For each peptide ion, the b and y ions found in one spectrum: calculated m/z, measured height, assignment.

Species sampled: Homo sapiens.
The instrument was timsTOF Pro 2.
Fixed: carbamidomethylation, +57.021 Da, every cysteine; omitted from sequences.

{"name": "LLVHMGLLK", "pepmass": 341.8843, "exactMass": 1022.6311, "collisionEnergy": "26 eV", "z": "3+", "data": {"260.197": [606, "y2"], "349.705": [999, "y6²⁺"], "430.302": [751, "y4"], "561.343": [917, "y5"], "651.365": [427, "b6"], "698.402": [820, "y6"], "764.449": [124, "b7"], "797.470": [806, "y7"]}}

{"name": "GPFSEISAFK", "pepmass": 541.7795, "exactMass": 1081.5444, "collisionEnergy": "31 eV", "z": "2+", "data": {"294.181": [261, "y2"], "365.218": [526, "y3"], "389.182": [444, "b4"], "452.250": [261, "y4"], "518.225": [309, "b5"], "565.334": [106, "y5"], "694.377": [328, "y6"], "718.341": [319, "b7"], "781.409": [999, "y7"], "789.378": [405, "b8"], "928.477": [714, "y8"]}}

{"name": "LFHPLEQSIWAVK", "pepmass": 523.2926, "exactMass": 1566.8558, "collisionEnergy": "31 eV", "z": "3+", "data": {"246.181": [371, "y2"], "308.694": [572, "y5²⁺"], "317.218": [364, "y3"], "352.211": [325, "y6²⁺"], "369.203": [660, "b6²⁺"], "398.219": [219, "b3"], "495.271": [244, "b4"], "503.298": [519, "y4"], "585.830": [346, "y10²⁺"], "608.355": [335, "b5"], "616.382": [378, "y5"], "626.330": [117, "b10²⁺"], "654.359": [275, "y11²⁺"], "703.414": [342, "y6"], "727.893": [332, "y12²⁺"], "737.398": [999, "b6"], "831.472": [381, "y7"], "865.457": [328, "b7"], "952.489": [441, "b8"], "960.515": [342, "y8"], "1170.652": [198, "y10"]}}

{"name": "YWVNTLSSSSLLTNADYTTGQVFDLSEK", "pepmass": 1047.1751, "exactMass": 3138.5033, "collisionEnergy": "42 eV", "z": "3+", "data": {"350.150": [463, "b2"], "363.187": [720, "y3"], "449.218": [385, "b3"], "476.271": [424, "y4"], "562.285": [999, "y10²⁺"], "591.298": [474, "y5"], "664.309": [201, "b5"], "738.367": [352, "y6"], "751.854": [463, "y13²⁺"], "777.393": [184, "b6"], "837.435": [497, "y7"], "844.394": [642, "y15²⁺"], "864.425": [61, "b7"], "894.918": [352, "y16²⁺"], "951.457": [514, "b8"], "951.460": [407, "y17²⁺"], "965.494": [357, "y8"], "1022.515": [469, "y9"], "1038.489": [307, "b9"], "1051.518": [491, "y19²⁺"], "1123.563": [346, "y10"], "1125.521": [262, "b10"], "1182.066": [246, "y22²⁺"], "1224.611": [352, "y11"], "1238.605": [190, "b11"], "1238.608": [268, "y23²⁺"], "1351.689": [229, "b12"], "1387.674": [307, "y12"], "1452.737": [251, "b13"]}}

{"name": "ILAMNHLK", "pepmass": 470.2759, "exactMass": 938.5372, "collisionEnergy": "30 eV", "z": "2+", "data": {"397.256": [570, "y3"], "511.299": [685, "y4"], "642.339": [809, "y5"], "680.355": [834, "b6"], "713.376": [999, "y6"], "826.460": [784, "y7"]}}

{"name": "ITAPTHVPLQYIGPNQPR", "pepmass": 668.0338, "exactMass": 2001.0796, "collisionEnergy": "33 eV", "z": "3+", "data": {"306.167": [390, "y5²⁺"], "391.219": [243, "y7²⁺"], "514.273": [195, "y4"], "529.803": [211, "b10²⁺"], "593.322": [48, "y10²⁺"], "611.326": [417, "y5"], "611.335": [475, "b11²⁺"], "621.336": [246, "b6"], "641.849": [307, "y11²⁺"], "667.877": [144, "b12²⁺"], "668.347": [999, "y6"], "696.388": [339, "b13²⁺"], "720.404": [491, "b7"], "781.432": [147, "y7"], "817.457": [136, "b8"], "858.963": [216, "y15²⁺"], "894.481": [222, "y16²⁺"], "930.541": [144, "b9"], "944.495": [227, "y8"], "945.005": [214, "y17²⁺"], "1058.599": [315, "b10"], "1072.553": [139, "y9"], "1221.663": [198, "b11"], "1282.690": [179, "y11"]}}

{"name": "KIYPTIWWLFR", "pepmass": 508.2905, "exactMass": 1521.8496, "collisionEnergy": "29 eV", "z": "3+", "data": {"242.186": [208, "b2"], "311.179": [376, "y4²⁺"], "322.187": [319, "y2"], "405.250": [228, "b3"], "435.271": [199, "y3"], "502.302": [211, "b4"], "559.811": [336, "y8²⁺"], "603.350": [171, "b5"], "621.351": [470, "y4"], "716.434": [319, "b6"], "807.430": [999, "y5"], "902.513": [211, "b7"], "920.514": [185, "y6"], "1201.677": [102, "b9"]}}

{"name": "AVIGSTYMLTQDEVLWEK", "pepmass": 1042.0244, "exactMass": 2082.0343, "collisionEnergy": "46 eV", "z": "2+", "data": {"276.155": [242, "y2"], "284.197": [338, "b3"], "341.218": [269, "b4"], "428.250": [714, "b5"], "462.235": [381, "y3"], "529.298": [634, "b6"], "575.319": [945, "y4"], "674.387": [381, "y5"], "692.361": [795, "b7"], "803.430": [306, "y6"], "823.402": [247, "b8"], "918.457": [365, "y7"], "936.486": [741, "b9"], "1037.534": [660, "b10"], "1046.515": [628, "y8"], "1147.563": [999, "y9"], "1165.592": [220, "b11"], "1260.647": [269, "y10"], "1280.619": [199, "b12"], "1391.688": [226, "y11"], "1554.751": [48, "y12"], "1621.814": [166, "b15"]}}

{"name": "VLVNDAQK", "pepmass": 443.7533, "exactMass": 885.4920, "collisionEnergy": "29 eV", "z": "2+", "data": {"346.208": [272, "y3"], "461.235": [462, "y4"], "575.278": [999, "y5"], "674.347": [827, "y6"], "787.431": [418, "y7"]}}

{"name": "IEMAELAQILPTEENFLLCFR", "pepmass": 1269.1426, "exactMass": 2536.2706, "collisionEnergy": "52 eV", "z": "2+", "data": {"243.134": [836, "b2"], "322.187": [720, "y2"], "595.302": [893, "y4"], "687.338": [471, "b6"], "708.386": [643, "y5"], "758.375": [442, "b7"], "855.455": [442, "y6"], "886.434": [788, "b8"], "969.497": [528, "y7"], "999.518": [567, "b9"], "1098.540": [461, "y8"], "1112.602": [999, "b10"], "1425.683": [471, "y11"], "1538.767": [999, "y12"], "1651.851": [586, "y13"]}}

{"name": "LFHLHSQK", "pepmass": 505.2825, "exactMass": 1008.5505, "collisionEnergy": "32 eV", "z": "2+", "data": {"362.203": [529, "y3"], "398.219": [582, "b3"], "499.262": [999, "y4"], "511.303": [860, "b4"], "612.346": [708, "y5"], "648.362": [582, "b5"], "735.394": [615, "b6"], "749.405": [73, "y6"], "896.474": [450, "y7"]}}

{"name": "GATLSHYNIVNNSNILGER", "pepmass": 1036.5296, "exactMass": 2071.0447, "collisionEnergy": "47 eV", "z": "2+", "data": {"474.267": [704, "y4"], "567.289": [469, "b6"], "587.351": [582, "y5"], "730.352": [652, "b7"], "788.426": [504, "y7"], "844.395": [999, "b8"], "902.469": [460, "y8"], "957.479": [591, "b9"], "1016.512": [643, "y9"], "1056.547": [200, "b10"], "1115.580": [269, "y10"], "1228.664": [521, "y11"], "1342.707": [78, "y12"], "1505.771": [304, "y13"], "1642.830": [608, "y14"]}}

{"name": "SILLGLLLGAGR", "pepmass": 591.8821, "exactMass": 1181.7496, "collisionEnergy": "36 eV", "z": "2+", "data": {"314.207": [381, "b3"], "360.199": [201, "y4"], "473.283": [311, "y5"], "484.313": [381, "b5"], "586.367": [517, "y6"], "597.397": [80, "b6"], "699.451": [527, "y7"], "710.481": [221, "b7"], "756.473": [999, "y8"], "869.557": [442, "y9"], "982.641": [346, "y10"]}}